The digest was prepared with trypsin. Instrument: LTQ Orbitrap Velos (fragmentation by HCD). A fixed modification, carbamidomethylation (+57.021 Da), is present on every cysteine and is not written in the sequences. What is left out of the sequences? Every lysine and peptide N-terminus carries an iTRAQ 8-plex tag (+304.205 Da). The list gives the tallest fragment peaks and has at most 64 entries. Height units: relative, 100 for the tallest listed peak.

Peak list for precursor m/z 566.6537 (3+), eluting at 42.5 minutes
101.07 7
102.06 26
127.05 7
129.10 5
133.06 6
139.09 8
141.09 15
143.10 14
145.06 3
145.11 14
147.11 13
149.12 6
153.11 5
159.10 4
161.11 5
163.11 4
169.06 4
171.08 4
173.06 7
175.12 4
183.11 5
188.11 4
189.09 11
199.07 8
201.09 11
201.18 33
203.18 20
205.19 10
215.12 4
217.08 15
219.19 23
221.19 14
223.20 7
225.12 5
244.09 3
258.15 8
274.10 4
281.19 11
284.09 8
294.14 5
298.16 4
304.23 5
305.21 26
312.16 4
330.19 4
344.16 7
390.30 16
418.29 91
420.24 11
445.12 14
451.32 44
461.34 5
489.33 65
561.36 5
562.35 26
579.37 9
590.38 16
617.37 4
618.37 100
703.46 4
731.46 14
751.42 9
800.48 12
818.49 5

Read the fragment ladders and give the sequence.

Precursor record: m/z 566.6537 | charge 3+ | neutral mass 1696.939 Da.

The y ions, taken from the C-terminus, build up from water plus a proton (19.018):
y1 451.32: +432.30 = K(+304.21)
y2 579.37: +128.05 = Q
y4 751.42: +172.05 = a gap (could be D + G, in either order)
Going from the last y ion to the whole peptide (MH+): 946.53 = residues left unassigned

b ladder, read from the N-terminal end, beginning with a proton (1.007):
b1 418.29: +417.28 = L/I with the terminal +304.21
b2 489.33: +71.04 = A
b3 618.37: +129.04 = E
b4 731.46: +113.09 = L/I
b5 818.49: +87.03 = S

From b 818.49, y 751.42 and the neutral mass: 129.04 = E

From these steps alone: LAELSE<172.05>QK. L = Leu or Ile.

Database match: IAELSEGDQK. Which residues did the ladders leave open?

The gap of 172.05 is GD, calculated 172.048.
Calculated mass 1696.946 Da; observed 1696.939 Da.

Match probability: 0.99
Interpreted peaks:
ion	m/z
y1+	451.32
y2+	579.37
y4+	751.42
b1+	418.29
b2+	489.33
b3+	618.37
b4+	731.46
b5+	818.49
y2-H2O+	561.36
y2-NH3+	562.35
b5-H2O+	800.48
a1+	390.30
a2+	461.34
a3+	590.38
a4+	703.46
int GD-CO	145.06
int GD	173.06
int SE-CO	189.09
int SE-H2O	199.07
int AE	201.09
int SE	217.08
int DQ	244.09
int SEG	274.10
imm. Q	101.07
imm. E	102.06
tag ion	305.21